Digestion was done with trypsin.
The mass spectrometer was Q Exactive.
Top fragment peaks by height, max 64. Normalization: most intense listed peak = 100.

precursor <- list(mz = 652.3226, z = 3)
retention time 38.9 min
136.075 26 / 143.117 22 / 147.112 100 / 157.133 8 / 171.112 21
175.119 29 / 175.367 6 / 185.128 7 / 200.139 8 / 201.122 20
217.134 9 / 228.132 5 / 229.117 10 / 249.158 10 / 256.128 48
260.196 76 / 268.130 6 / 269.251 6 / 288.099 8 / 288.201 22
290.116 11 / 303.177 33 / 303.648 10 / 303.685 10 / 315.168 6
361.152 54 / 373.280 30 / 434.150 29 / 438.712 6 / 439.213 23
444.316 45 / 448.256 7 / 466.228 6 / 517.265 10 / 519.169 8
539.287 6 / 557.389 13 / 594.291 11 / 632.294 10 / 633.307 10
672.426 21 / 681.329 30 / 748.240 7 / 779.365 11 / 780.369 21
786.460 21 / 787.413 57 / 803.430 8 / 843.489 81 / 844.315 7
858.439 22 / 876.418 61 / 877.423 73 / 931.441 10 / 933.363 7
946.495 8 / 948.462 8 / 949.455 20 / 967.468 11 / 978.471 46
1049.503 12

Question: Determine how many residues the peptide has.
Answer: Peptide length = 19 residues.

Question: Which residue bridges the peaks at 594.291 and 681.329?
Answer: The observed gap, 87.038, agrees with the residue mass of serine (S), 87.032.

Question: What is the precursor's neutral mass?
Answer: 1953.946 Da [(m/z − 1.00728) × 3].

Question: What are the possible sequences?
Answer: GLHSQASPTSLPFDVDGAR - almost certain

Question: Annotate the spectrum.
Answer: y8 at 876.418, int. ASP at 256.128, y3 at 303.177, b7 at 681.329, y1 at 175.119, a2 at 143.117, b2 at 171.112, y18²⁺ at 949.455, y7 at 779.365, b6 at 594.291, y6 at 632.294, y5 at 517.265, b10-H2O at 948.462, y8²⁺ at 438.712

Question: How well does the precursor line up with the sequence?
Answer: Error -4.3 ppm vs. calculated m/z 652.3254.

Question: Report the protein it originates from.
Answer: Uracil phosphoribosyltransferase (WK67_07505, A0AAU8U9K7, Burkholderia ubonensis), residues 72 to 90 (shared; other genes: 6).